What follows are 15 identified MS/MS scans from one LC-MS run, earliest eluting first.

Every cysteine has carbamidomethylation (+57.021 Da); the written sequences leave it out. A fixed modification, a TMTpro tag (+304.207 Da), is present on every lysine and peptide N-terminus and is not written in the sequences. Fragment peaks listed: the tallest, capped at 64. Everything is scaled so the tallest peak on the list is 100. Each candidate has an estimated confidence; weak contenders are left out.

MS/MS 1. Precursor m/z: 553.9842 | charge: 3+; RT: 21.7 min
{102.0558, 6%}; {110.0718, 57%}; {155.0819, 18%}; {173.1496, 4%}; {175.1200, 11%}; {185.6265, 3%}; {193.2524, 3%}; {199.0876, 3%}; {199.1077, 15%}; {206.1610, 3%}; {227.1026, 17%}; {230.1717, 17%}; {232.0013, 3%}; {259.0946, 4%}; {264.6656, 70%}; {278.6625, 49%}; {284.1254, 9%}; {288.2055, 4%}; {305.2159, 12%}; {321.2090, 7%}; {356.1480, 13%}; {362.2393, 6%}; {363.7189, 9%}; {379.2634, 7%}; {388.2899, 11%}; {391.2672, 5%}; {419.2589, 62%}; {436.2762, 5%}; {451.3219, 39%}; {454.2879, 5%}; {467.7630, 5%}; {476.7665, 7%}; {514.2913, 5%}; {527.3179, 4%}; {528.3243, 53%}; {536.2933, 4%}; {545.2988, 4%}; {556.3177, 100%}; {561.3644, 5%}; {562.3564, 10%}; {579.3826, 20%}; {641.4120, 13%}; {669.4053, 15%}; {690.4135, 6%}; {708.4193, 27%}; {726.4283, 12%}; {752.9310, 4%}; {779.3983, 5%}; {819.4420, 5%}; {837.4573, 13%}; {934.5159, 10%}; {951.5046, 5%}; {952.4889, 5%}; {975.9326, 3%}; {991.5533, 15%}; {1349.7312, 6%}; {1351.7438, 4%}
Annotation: {"451.3219": "y1 +K", "579.3826": "y2 +Q", "708.4193": "y3 +E", "837.4573": "y4 +E", "934.5159": "y5 +P", "467.7630": "y5(2+)", "991.5533": "y6 +G", "362.2393": "b1 +G", "419.2589": "b2 +G", "556.3177": "b3 +H", "278.6625": "b3(2+)", "669.4053": "b4 +I", "726.4283": "b5 +G", "363.7189": "b5(2+)", "476.7665": "b7(2+) +PE", "562.3564": "y2-17", "690.4135": "y3-18", "819.4420": "y4-18", "391.2672": "a2", "528.3243": "a3", "641.4120": "a4", "155.0819": "internal-GP", "199.1077": "internal-PE-28", "227.1026": "internal-PE", "259.0946": "internal-EE", "284.1254": "internal-GPE", "356.1480": "internal-PEE", "102.0558": "imm E", "110.0718": "imm H", "305.2159": "tag ion"}
Rank 1: GGHIGPEEQK
Estimated probability: 0.99
PTMs: only the fixed ones
Intensity explained: 75%
Bonds covered: 9 of 9
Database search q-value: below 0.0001

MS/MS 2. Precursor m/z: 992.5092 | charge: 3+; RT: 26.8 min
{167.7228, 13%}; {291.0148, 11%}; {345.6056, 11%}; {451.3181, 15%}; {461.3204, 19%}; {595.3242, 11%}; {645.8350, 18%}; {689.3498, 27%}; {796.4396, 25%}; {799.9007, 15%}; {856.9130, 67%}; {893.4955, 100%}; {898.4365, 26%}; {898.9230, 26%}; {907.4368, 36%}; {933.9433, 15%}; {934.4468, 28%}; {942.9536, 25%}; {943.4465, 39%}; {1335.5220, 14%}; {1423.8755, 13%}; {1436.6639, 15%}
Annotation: {"451.3181": "y1 +K", "796.4396": "y4 +SEE", "893.4955": "y5 +P", "461.3204": "b1 +R", "645.8350": "b10(2+)", "689.3498": "b11(2+) +S", "856.9130": "b14(2+) +YGD", "907.4368": "b15(2+) +T", "942.9536": "b16(2+) +A", "898.4365": "b15-18(2+)", "898.9230": "b15-17(2+)", "933.9433": "b16-18(2+)", "934.4468": "b16-17(2+)"}
Rank 1: RPGASQAGCTSYGDTAVVPSEEK
Estimated probability: 0.90
PTMs: only the fixed ones
Intensity explained: 75%
Bonds covered: 9 of 22
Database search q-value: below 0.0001

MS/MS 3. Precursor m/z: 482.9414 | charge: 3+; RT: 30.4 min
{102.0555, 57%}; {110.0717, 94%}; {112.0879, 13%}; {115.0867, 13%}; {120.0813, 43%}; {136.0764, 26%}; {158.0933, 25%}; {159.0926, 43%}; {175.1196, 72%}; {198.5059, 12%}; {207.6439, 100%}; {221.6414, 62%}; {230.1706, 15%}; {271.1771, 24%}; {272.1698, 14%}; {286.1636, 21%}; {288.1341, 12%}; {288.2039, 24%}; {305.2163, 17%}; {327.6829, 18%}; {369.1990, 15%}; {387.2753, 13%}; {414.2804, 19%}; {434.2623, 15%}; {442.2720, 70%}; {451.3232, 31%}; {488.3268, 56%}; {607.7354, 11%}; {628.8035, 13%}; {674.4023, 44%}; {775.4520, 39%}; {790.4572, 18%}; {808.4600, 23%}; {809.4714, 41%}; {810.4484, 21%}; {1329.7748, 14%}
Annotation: {"175.1196": "y1 +R", "288.2039": "y2 +L", "387.2753": "y3 +V", "488.3268": "y4 +T", "674.4023": "y5 +W", "775.4520": "y6 +T", "442.2720": "b1 +H", "221.6414": "b1(2+)", "286.1636": "b2(2+) +E", "158.0933": "y1-17", "271.1771": "y2-17", "327.6829": "b3-18(2+)", "414.2804": "a1", "288.1341": "internal-TW", "102.0555": "imm E", "110.0717": "imm H", "112.0879": "imm R-17", "159.0926": "imm W", "305.2163": "tag ion"}
Rank 1: HETTWTVLR
Estimated probability: 0.99
PTMs: only the fixed ones
Intensity explained: 63%
Bonds covered: 8 of 8
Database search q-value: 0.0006

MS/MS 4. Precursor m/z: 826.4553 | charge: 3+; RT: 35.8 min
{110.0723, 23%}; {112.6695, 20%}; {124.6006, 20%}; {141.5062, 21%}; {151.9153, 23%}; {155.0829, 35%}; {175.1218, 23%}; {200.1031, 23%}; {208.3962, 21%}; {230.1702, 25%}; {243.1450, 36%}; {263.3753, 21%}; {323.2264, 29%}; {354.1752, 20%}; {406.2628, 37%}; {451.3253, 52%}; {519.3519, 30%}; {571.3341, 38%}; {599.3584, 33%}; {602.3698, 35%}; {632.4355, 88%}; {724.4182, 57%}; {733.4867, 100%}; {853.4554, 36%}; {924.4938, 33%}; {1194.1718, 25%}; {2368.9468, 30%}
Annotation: {"451.3253": "y1 +K", "724.4182": "y4 +GTD", "853.4554": "y5 +E", "924.4938": "y6 +A", "406.2628": "b1 +T", "519.3519": "b2 +L", "632.4355": "b3 +L", "733.4867": "b4 +T", "155.0829": "internal-GP", "200.1031": "internal-AQ"}
Rank 1: TLLTPSGPEPGAQAEGTDK
Estimated probability: 0.90
PTMs: only the fixed ones
Intensity explained: 53%
Bonds covered: 8 of 18
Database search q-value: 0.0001

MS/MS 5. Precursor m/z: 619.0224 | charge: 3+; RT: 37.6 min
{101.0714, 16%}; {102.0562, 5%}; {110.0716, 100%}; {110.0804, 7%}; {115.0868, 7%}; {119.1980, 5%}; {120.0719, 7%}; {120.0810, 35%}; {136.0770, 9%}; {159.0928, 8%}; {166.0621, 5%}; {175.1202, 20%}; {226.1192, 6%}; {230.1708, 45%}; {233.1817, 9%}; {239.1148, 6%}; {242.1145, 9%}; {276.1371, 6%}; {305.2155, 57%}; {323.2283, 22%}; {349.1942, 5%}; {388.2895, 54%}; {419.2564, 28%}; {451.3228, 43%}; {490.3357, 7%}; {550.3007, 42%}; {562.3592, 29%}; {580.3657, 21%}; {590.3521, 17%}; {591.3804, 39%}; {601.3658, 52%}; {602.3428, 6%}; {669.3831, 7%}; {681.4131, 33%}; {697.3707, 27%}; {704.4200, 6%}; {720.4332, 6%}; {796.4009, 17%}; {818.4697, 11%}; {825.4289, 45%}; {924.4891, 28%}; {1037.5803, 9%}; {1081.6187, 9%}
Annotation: {"451.3228": "y1 +K", "580.3657": "y2 +E", "681.4131": "y3 +T", "818.4697": "y4 +H", "419.2564": "b1 +N", "550.3007": "b2 +M", "697.3707": "b3 +F", "825.4289": "b4 +Q", "924.4891": "b5 +V", "1037.5803": "b6 +I", "562.3592": "y2-18", "239.1148": "internal-HT", "276.1371": "internal-FQ", "101.0714": "imm Q", "102.0562": "imm E", "110.0716": "imm H", "120.0810": "imm F", "305.2155": "tag ion"}
Rank 1: NMFQVIHTEK
Estimated probability: 0.99
PTMs: only the fixed ones
Intensity explained: 59%
Bonds covered: 9 of 9
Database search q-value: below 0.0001

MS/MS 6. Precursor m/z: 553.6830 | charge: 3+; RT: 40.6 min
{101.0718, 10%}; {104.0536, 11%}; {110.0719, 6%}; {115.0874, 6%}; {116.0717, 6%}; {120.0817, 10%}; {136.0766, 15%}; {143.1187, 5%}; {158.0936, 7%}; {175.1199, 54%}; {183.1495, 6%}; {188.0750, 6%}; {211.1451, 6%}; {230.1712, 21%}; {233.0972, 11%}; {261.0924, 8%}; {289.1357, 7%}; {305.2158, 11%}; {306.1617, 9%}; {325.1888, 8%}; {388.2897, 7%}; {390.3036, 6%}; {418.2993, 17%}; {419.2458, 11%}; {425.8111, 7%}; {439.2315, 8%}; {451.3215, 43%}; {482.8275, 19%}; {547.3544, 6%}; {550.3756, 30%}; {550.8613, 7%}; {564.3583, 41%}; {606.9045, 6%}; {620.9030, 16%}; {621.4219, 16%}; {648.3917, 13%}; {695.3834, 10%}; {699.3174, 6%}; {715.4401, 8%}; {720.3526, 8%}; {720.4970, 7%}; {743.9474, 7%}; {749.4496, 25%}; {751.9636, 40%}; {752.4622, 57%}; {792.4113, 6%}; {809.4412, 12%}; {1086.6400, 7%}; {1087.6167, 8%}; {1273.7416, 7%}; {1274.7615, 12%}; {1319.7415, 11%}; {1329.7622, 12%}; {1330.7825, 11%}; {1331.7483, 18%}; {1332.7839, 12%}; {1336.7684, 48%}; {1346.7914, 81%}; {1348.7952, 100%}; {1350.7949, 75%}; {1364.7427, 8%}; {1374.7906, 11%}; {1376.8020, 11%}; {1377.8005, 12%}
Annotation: {"175.1199": "y1 +R", "306.1617": "y2 +M", "419.2458": "y3 +L", "695.3834": "y5 +YI", "809.4412": "y6 +N", "418.2993": "b1 +I", "425.8111": "b2(2+) +K", "482.8275": "b3(2+) +N", "564.3583": "b4(2+) +Y", "620.9030": "b5(2+) +I", "158.0936": "y1-17", "289.1357": "y2-17", "792.4113": "y6-17", "390.3036": "a1", "104.0536": "imm M", "136.0766": "imm Y", "305.2158": "tag ion"}
Rank 1: IKNYILMR
Estimated probability: 0.99
PTMs: only the fixed ones
Intensity explained: 23%
Bonds covered: 7 of 7
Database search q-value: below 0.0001

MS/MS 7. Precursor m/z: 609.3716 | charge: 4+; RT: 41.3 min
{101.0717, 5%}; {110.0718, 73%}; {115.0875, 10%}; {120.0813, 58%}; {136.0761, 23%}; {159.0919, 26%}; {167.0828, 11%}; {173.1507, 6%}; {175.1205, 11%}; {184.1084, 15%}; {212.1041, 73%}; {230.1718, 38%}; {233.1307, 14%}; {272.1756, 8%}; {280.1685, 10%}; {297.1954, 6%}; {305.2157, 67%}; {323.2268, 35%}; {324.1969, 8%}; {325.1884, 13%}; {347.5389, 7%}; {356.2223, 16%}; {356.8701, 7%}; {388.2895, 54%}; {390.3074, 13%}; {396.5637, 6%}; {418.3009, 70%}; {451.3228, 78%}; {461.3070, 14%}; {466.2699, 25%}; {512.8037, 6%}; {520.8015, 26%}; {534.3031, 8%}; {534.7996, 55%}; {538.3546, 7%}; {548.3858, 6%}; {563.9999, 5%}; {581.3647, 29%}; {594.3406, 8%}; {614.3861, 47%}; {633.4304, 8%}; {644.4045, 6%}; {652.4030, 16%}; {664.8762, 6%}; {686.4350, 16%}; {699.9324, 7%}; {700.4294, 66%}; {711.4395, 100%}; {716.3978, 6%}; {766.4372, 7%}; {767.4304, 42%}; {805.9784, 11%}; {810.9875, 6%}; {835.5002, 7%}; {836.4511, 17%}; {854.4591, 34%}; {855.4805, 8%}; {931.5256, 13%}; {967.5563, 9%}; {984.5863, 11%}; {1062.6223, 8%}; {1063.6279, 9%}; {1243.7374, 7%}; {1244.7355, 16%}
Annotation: {"451.3228": "y1 +K", "614.3861": "y2 +Y", "711.4395": "y3 +P", "356.2223": "y3(2+)", "418.3009": "b1 +I", "581.3647": "b2 +Y", "652.4030": "b3 +A", "767.4304": "b4 +D", "854.4591": "b5 +S", "967.5563": "b6 +L", "700.4294": "b7(2+) +K", "805.9784": "b9(2+) +PN", "836.4511": "b5-18", "390.3074": "a1", "325.1884": "internal-PNI", "633.4304": "internal-SLK", "644.4045": "internal-KPN", "136.0761": "imm Y", "305.2157": "tag ion"}
Rank 1: IYADSLKPNIPYK
Estimated probability: 0.99
PTMs: only the fixed ones
Intensity explained: 46%
Bonds covered: 11 of 12
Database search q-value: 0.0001

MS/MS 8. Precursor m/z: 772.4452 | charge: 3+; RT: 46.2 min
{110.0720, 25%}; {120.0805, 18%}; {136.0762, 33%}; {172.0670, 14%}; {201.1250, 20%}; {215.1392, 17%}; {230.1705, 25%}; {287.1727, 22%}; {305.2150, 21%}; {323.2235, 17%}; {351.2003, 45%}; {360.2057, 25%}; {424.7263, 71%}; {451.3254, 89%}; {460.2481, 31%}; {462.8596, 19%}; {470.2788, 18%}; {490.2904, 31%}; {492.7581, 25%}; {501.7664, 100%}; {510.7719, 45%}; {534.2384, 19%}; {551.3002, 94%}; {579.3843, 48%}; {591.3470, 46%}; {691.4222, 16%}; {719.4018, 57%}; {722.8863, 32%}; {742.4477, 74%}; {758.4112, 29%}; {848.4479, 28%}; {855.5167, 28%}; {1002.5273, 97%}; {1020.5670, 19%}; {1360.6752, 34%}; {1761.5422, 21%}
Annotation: {"451.3254": "y1 +K", "579.3843": "y2 +Q", "742.4477": "y3 +Y", "855.5167": "y4 +I", "490.2904": "b2 +GQ", "591.3470": "b3 +T", "719.4018": "b4 +Q", "848.4479": "b5 +E", "1002.5273": "b7-18", "136.0762": "imm Y", "305.2150": "tag ion"}
Rank 1: GQTQEATVVLEIYQK
Estimated probability: 0.99
PTMs: only the fixed ones
Intensity explained: 41%
Bonds covered: 8 of 14
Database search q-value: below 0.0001

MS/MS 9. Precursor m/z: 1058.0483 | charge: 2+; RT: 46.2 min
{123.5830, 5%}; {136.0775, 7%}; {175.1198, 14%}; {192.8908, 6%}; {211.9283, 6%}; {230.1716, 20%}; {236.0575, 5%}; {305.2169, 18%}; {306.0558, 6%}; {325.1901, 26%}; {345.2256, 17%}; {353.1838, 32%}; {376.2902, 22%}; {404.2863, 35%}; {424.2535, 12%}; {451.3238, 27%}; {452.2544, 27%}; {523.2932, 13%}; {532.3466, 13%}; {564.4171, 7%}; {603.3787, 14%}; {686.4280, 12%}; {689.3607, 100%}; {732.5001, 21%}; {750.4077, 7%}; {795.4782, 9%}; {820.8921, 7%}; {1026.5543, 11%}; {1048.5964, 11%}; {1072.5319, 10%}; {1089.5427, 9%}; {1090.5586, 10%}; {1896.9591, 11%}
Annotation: {"175.1198": "y1 +R", "345.2256": "y3 +GL", "689.3607": "y7", "1089.5427": "y10 +WVD", "404.2863": "b1 +V", "532.3466": "b2 +Q", "603.3787": "b3 +A", "750.4077": "b4 +M[Oxidation]", "1026.5543": "b6 +YI", "376.2902": "a1", "136.0775": "imm Y", "305.2169": "tag ion"}
Rank 1: VQAM[Oxidation]YIWVDGTGEGLR
Estimated probability: 0.99
PTMs: oxidation on M4
Intensity explained: 49%
Bonds covered: 8 of 15
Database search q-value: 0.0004

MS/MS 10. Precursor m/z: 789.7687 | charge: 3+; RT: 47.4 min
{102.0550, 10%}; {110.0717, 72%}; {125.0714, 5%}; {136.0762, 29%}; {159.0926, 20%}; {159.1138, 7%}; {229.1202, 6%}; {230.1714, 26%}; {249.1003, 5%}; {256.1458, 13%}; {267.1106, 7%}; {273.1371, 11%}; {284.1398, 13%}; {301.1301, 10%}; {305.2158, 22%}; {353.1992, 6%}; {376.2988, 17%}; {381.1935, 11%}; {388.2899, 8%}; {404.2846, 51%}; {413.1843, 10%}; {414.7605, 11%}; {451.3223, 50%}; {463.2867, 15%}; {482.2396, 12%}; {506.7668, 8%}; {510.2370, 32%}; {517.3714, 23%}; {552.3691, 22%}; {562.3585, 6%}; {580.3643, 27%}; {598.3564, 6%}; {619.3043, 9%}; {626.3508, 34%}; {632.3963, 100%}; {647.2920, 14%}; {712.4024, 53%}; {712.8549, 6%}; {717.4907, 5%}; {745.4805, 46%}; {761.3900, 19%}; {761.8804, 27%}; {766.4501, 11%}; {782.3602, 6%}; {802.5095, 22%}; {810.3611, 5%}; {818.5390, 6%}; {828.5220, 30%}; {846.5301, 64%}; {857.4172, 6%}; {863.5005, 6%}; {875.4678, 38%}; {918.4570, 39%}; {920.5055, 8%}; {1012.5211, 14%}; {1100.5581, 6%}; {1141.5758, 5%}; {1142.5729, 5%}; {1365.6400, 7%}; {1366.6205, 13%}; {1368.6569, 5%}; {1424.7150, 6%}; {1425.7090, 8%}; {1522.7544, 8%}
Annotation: {"451.3223": "y1 +K", "552.3691": "y2 +T", "712.4024": "y3 +C", "875.4678": "y4 +Y", "1012.5211": "y5 +H", "506.7668": "y5(2+)", "1141.5758": "y6 +E", "1424.7150": "y8 +PW", "712.8549": "y8(2+)", "761.3900": "y9(2+) +P", "404.2846": "b1 +V", "517.3714": "b2 +I", "632.3963": "b3 +D", "745.4805": "b4 +L", "846.5301": "b5 +T", "828.5220": "b5-18", "717.4907": "a4", "818.5390": "a5", "229.1202": "internal-ID", "249.1003": "internal-EH-18", "256.1458": "internal-PW-28", "267.1106": "internal-EH", "273.1371": "internal-HY-28", "284.1398": "internal-PW", "301.1301": "internal-HY", "381.1935": "internal-PPW", "413.1843": "internal-PWE", "482.2396": "internal-TPPW", "510.2370": "internal-PPWE", "810.3611": "internal-PPWEHY", "102.0550": "imm E", "110.0717": "imm H", "136.0762": "imm Y", "159.0926": "imm W", "305.2158": "tag ion", "1142.5729": "y6+i", "1425.7090": "y8+i"}
Rank 1: VIDLTPPWEHYCTK
Estimated probability: 0.90
PTMs: only the fixed ones
Intensity explained: 70%
Bonds covered: 12 of 13
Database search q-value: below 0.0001

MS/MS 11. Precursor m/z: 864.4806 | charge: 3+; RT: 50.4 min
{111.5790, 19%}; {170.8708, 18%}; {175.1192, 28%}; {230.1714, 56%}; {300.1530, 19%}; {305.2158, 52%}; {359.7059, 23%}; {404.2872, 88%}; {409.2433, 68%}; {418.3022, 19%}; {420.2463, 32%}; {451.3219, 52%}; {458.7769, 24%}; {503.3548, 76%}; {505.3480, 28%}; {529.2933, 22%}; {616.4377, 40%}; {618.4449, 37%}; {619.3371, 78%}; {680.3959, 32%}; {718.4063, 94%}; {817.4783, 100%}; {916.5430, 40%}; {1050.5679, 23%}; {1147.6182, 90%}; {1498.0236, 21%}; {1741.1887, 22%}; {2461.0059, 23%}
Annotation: {"175.1192": "y1 +R", "1050.5679": "y10", "1147.6182": "y11 +P", "619.3371": "b3 +QAD", "718.4063": "b4 +V", "817.4783": "b5 +V", "916.5430": "b6 +V", "305.2158": "tag ion"}
Rank 1: QADVVVAEVTQPSLGVGYELGR
Estimated probability: 0.90
PTMs: only the fixed ones
Intensity explained: 41%
Bonds covered: 7 of 21
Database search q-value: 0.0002

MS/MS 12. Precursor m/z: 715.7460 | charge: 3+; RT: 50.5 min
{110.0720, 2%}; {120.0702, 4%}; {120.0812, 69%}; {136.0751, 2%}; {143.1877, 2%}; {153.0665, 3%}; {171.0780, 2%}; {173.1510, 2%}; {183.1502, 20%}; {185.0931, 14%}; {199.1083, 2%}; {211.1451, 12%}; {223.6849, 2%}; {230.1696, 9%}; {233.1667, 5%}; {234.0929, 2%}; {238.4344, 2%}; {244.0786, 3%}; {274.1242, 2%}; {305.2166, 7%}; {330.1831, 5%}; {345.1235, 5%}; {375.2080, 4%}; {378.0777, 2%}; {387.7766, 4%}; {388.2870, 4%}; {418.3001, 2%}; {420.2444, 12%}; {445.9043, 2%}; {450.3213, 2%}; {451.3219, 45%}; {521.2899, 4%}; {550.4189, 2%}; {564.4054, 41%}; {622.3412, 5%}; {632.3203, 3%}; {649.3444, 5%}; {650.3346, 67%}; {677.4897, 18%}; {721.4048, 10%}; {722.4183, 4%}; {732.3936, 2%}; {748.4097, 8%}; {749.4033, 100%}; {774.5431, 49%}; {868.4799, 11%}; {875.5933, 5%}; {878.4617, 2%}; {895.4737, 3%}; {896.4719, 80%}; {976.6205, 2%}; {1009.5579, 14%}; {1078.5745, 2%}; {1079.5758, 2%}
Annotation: {"451.3219": "y1 +K", "564.4054": "y2 +L", "677.4897": "y3 +L", "774.5431": "y4 +P", "387.7766": "y4(2+)", "875.5933": "y5 +T", "420.2444": "b1 +D", "521.2899": "b2 +T", "650.3346": "b3 +E", "749.4033": "b4 +V", "896.4719": "b5 +F", "1009.5579": "b6 +I", "632.3203": "b3-18", "878.4617": "b5-18", "622.3412": "a3", "721.4048": "a4", "868.4799": "a5", "183.1502": "internal-PL-28", "199.1083": "internal-TP", "211.1451": "internal-PL", "274.1242": "internal-IC", "120.0812": "imm F", "305.2166": "tag ion"}
Rank 1: DTEVFICTTPLLK
Estimated probability: 0.99
PTMs: only the fixed ones
Intensity explained: 84%
Bonds covered: 11 of 12
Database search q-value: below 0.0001

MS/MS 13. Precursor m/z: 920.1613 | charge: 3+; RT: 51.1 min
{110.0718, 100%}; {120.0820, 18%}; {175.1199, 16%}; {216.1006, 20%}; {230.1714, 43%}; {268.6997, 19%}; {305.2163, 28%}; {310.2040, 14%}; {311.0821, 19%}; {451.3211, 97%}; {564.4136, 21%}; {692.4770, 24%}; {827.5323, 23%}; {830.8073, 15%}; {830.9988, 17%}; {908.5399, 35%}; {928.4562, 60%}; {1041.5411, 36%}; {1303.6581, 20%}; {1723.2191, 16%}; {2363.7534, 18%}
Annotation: {"451.3211": "y1 +K", "908.5399": "y5", "928.4562": "b6", "1041.5411": "b7 +I", "110.0718": "imm H", "120.0820": "imm F", "305.2163": "tag ion"}
Rank 1: FGTCTGILTSLEEHSEQLK
Estimated probability: 0.90
PTMs: only the fixed ones
Intensity explained: 57%
Bonds covered: 4 of 18
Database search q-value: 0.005

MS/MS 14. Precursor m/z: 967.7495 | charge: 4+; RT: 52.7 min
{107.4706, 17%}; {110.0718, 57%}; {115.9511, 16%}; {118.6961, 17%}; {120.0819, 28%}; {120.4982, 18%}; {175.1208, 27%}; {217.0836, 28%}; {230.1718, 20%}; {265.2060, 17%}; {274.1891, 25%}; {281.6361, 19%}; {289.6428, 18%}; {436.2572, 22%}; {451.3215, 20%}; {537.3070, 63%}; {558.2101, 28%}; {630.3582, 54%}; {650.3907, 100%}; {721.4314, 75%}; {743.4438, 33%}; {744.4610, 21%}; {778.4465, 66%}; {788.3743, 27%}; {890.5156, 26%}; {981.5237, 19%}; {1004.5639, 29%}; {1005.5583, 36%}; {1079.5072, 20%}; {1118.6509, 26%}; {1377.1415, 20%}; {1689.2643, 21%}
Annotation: {"175.1208": "y1 +R", "274.1891": "y2 +V", "630.3582": "y5 +LNE", "743.4438": "y6 +I", "890.5156": "y7 +F", "1004.5639": "y8 +N", "436.2572": "b1 +M", "537.3070": "b2 +T", "650.3907": "b3 +I", "721.4314": "b4 +A", "778.4465": "b5 +G", "217.0836": "internal-TD", "558.2101": "internal-PSEED", "110.0718": "imm H", "120.0819": "imm F", "1005.5583": "y8+i"}
Rank 1: MTIAGTTDTPTDVTHHPIPSEEDINFILNEVR
Estimated probability: 0.90
PTMs: only the fixed ones
Intensity explained: 69%
Bonds covered: 11 of 31
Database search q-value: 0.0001

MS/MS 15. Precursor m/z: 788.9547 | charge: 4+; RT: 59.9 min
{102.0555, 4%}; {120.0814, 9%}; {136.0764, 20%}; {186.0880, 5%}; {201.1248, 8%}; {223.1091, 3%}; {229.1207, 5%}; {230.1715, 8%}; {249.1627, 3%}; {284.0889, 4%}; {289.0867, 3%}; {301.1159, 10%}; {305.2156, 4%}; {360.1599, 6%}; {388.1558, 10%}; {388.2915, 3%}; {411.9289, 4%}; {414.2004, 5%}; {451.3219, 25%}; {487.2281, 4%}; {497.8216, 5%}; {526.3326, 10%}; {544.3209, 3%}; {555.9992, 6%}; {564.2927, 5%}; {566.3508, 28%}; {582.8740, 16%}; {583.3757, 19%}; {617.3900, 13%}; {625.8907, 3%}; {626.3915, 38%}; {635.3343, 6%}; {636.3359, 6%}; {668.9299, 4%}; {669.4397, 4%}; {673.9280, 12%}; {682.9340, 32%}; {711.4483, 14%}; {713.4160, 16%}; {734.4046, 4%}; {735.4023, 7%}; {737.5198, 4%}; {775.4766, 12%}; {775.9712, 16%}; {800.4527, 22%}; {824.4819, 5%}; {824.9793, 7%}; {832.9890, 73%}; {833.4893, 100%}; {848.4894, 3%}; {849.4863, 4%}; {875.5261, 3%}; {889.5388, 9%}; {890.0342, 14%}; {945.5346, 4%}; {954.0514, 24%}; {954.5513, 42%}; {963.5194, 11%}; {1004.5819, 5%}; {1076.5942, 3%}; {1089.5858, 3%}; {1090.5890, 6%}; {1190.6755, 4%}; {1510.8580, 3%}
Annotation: {"451.3219": "y1 +K", "566.3508": "y2 +D", "713.4160": "y3 +F", "800.4527": "y4 +S", "963.5194": "y5 +Y", "1076.5942": "y6 +L", "737.5198": "b1 +K", "497.8216": "b3(2+) +WA", "526.3326": "b4(2+) +G", "582.8740": "b5(2+) +L", "626.3915": "b6(2+) +S", "682.9340": "b7(2+) +I", "711.4483": "b8(2+) +G", "775.4766": "b9(2+) +Q", "832.9890": "b10(2+) +D", "889.5388": "b11(2+) +I", "954.0514": "b12(2+) +E", "617.3900": "b6-18(2+)", "673.9280": "b7-18(2+)", "824.4819": "b10-17(2+)", "945.5346": "b12-17(2+)", "186.0880": "internal-GQ", "201.1248": "internal-LS", "229.1207": "internal-DI", "301.1159": "internal-GQD", "414.2004": "internal-IGQD", "102.0555": "imm E", "120.0814": "imm F", "136.0764": "imm Y", "305.2156": "tag ion", "583.3757": "b5(2+)+i", "775.9712": "b9(2+)+i", "824.9793": "b10-17(2+)+i", "833.4893": "b10(2+)+i", "890.0342": "b11(2+)+i", "954.5513": "b12(2+)+i"}
Rank 1: KWAGLSIGQDIEVALYSFDK
Estimated probability: 0.99
PTMs: only the fixed ones
Intensity explained: 84%
Bonds covered: 17 of 19
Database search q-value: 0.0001

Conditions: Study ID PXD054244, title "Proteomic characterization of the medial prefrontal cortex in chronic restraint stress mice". Organism of origin: Mus musculus. Experimental condition: material: medial prefrontal cortex. Proteins were proteolysed with trypsin. These spectra were measured on Orbitrap Fusion Lumos.